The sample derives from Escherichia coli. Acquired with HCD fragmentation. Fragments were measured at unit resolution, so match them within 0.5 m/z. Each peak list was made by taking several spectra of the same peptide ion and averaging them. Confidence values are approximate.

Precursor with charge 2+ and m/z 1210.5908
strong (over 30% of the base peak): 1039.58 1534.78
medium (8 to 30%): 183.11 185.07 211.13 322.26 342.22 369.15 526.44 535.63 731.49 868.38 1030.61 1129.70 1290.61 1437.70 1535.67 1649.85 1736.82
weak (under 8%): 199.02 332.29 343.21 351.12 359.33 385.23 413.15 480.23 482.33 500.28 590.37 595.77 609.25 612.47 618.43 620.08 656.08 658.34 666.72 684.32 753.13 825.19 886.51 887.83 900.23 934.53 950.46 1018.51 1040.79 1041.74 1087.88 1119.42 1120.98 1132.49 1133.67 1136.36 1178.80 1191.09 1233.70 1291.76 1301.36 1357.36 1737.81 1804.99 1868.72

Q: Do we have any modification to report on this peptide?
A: No, none.

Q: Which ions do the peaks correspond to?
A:
ion	m/z
b2	185.07
y2	322.26
b4	343.21
b7	684.32
y5	731.49
b9-H2O	868.38
b9	886.51
y15++	934.53
y7	1018.51
y17-H2O++	1030.61
y17++	1039.58
y8	1132.49
y8 iso1	1133.67
y9	1233.70
y10	1290.61
y10 iso1	1291.76
y11	1437.70
y12	1534.78
y12 iso1	1535.67
y13	1649.85
y14	1736.82
y14 iso1	1737.81

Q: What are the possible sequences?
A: {"ALGTPLMSDPFGTNTWFYVFR": 0.99}

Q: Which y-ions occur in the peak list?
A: y2, y5, y7, y8, y9, y10, y11, y12, y13, y14, y15 and y17.

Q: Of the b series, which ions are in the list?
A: b2, b4, b7 and b9.

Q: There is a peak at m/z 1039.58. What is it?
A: m/z 1039.58 is due to y17++, that is, the last 17 residues (PLMSDPFGTNTWFYVFR), charge 2+.

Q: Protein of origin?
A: Outer membrane protein assembly factor BamE (bamE, P0A937), residues 58 to 78.